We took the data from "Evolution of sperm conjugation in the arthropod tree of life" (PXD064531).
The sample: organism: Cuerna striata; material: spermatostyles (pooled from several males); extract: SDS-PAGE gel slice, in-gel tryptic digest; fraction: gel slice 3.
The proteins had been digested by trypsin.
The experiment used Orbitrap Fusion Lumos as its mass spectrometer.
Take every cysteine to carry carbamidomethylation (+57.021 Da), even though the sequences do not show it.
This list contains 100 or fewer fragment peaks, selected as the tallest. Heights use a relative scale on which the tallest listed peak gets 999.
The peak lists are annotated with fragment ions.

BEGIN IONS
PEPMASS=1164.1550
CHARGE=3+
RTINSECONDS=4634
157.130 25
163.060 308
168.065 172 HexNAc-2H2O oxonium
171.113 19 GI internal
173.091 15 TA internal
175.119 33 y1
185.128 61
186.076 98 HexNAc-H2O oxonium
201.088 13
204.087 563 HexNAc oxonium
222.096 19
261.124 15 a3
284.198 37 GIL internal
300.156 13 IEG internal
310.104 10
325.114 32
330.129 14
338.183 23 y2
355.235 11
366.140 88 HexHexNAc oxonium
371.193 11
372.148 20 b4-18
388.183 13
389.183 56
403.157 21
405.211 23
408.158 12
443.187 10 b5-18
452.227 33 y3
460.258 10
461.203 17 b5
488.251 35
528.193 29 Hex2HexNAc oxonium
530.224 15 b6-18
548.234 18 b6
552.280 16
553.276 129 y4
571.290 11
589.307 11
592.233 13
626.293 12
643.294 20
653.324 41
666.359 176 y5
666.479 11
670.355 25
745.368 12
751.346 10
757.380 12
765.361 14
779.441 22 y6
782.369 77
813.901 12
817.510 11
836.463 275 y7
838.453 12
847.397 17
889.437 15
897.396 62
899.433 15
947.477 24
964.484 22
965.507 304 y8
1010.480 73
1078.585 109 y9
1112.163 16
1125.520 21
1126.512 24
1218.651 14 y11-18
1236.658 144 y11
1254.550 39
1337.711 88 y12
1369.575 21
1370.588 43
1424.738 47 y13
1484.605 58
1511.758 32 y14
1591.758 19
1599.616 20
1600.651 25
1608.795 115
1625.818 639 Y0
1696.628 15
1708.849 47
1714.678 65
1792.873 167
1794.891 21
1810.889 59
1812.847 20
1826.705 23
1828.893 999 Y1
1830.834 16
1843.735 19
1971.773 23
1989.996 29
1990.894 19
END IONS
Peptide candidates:
  N[+1864.6342]SSTASIEGILTNYR, highly likely, 90%
Modified residues: an N-glycan of composition HexNAc2Hex9 on N1
Monoisotopic mass: 3489.4398 Da
Bond coverage: 14 of 14
Protein match: Uncharacterized protein (g.25370, A0A1B6FE22)
Precursor neutral mass: 3489.443 Da